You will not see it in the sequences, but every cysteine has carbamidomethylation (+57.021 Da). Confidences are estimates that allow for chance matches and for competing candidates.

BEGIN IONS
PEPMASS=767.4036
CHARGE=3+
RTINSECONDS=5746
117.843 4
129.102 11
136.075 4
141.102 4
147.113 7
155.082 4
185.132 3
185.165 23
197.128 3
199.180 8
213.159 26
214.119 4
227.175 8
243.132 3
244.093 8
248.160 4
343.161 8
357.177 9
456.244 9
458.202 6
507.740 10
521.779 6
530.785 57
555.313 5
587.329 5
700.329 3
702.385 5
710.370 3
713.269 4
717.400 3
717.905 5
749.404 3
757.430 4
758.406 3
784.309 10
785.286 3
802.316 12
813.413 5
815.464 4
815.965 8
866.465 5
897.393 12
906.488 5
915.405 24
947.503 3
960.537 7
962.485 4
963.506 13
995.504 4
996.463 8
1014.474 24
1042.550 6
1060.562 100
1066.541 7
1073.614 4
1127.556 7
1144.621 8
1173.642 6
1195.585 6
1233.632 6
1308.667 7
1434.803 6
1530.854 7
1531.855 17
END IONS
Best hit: EDATQDAALVLLPGGTNTTALTK, probability 0.90
Calculated mass: 2299.1907 Da | Intensity explained: 66% | Bond coverage: 9 of 22 | Residues whose order the peaks leave open: E1-A8, G15-L21
Interpreted peaks:
mz,ion
129.102,y1-H2O
147.113,y1
155.082,internal-PG
185.165,internal-LV-CO
199.180,internal-LL-CO
213.159,internal-LV
227.175,internal-LL
244.093,internal-QD
248.160,y2
521.779,y11-H2O 2+
530.785,y11 2+
587.329,y12 2+
713.269,b7-H2O
784.309,b8-H2O
785.286,b8-NH3
802.316,b8
897.393,b9-H2O
906.488,y9
915.405,b9
963.506,y10
996.463,b10-H2O
1014.474,b10
1042.550,y11-H2O
1060.562,y11
1127.556,b11
1173.642,y12

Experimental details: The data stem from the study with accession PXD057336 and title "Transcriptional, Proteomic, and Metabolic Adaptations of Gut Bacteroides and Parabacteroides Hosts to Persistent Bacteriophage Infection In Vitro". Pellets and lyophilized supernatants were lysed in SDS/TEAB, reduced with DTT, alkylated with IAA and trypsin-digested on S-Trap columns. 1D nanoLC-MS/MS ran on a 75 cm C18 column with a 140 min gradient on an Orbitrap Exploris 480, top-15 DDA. The peptides come from proteins digested with trypsin. The instrument in this experiment was Orbitrap Exploris 480; ions were fragmented by HCD.